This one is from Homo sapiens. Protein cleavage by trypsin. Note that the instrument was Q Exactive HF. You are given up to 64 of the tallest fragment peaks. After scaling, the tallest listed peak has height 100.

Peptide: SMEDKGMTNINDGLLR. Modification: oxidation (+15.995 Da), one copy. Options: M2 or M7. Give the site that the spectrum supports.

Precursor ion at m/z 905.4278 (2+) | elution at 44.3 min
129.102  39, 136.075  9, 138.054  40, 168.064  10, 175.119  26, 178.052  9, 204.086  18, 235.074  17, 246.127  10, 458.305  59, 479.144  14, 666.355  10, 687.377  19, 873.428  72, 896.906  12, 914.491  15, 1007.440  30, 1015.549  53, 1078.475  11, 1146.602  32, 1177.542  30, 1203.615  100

M2 is the site: SM[Oxidation]EDKGMTNINDGLLR. The modification must be on M2, not on M7, to fit b2 at 235.074, y10 at 1146.602 and y11 at 1203.615.

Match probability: 0.99
What each peak is:
- y1, 175.12
- y4, 458.31
- y6, 687.38
- y8, 914.49
- y9, 1015.55
- y10, 1146.60
- y11, 1203.62
- y12^2+, 666.36
- b2, 235.07
- b4, 479.14
- precursor-64^2+, 873.43
- precursor-17^2+, 896.91